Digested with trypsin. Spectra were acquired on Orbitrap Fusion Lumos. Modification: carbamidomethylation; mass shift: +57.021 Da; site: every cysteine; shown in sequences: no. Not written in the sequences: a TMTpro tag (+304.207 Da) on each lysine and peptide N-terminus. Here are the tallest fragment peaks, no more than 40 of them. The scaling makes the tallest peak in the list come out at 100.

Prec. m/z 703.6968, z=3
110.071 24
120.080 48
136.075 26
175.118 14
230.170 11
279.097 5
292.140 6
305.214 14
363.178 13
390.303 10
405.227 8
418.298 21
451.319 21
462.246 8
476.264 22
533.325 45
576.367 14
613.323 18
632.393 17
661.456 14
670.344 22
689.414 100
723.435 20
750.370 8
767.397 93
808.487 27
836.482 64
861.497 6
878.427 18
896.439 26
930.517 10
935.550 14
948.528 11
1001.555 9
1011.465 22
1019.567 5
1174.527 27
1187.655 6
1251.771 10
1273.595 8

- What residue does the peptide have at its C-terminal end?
  R, that is, arginine.

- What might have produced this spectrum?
  IDVGFVYDEPGHAVMR
Match confidence: 99%

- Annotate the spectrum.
  110.071: Imm-H
120.080: Imm-F
136.075: Imm-Y
175.118: y1
279.097: internal YD
292.140: internal PGH
305.214: tag ion
363.178: internal PGHA
390.303: a1
405.227: y3
418.298: b1
462.246: internal PGHAV
476.264: y4
533.325: b2
613.323: y5
632.393: b3
670.344: y6
689.414: b4
750.370: y7-NH3
767.397: y7
808.487: a5
836.482: b5
878.427: y8-H2O
896.439: y8
935.550: b6
1011.465: y9
1174.527: y10
1273.595: y11

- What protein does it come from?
  Myoferlin (Myof, Q69ZN7), residues 282 to 297.